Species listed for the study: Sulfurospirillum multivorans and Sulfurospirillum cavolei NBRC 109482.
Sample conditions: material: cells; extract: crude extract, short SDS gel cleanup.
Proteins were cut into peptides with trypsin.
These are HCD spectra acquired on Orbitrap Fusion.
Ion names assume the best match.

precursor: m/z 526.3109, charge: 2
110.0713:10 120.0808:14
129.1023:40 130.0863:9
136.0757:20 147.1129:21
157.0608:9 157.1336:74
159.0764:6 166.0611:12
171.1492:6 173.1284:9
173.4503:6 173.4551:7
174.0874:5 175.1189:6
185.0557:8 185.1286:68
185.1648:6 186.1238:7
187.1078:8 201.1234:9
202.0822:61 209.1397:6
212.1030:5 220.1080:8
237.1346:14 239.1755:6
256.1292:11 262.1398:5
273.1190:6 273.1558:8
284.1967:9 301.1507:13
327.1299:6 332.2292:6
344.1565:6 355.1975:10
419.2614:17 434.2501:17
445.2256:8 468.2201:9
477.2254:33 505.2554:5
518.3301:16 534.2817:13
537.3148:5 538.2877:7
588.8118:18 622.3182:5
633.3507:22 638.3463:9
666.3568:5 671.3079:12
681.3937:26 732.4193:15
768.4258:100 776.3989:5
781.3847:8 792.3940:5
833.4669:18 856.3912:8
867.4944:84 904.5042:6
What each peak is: 129.1023 [y1-H2O]; 130.0863 [y1-NH3]; 136.0757 [imm. Y]; 147.1129 [y1]; 157.1336 [a2]; 185.1286 [b2]; 186.1238 [internal-GK]; 187.1078 [internal-VS]; 273.1558 [internal-SGK]; 284.1967 [b3]; 332.2292 [y3]; 419.2614 [y4]; 434.2501 [y8 2+]; 518.3301 [y5]; 681.3937 [y6]; 768.4258 [y7]; 867.4944 [y8]
Leading candidate: ALVSYVSGKK (confidence 99%)
Modified residues: none | Matched intensity: 52% | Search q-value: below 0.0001 | Source protein: 50S ribosomal protein L3 (SMUL_2703, A0AA86ANU7) | Position in protein: 40-49 | Measured neutral mass: 1050.607 Da | Order taken from the database: A1-L2, G8-K9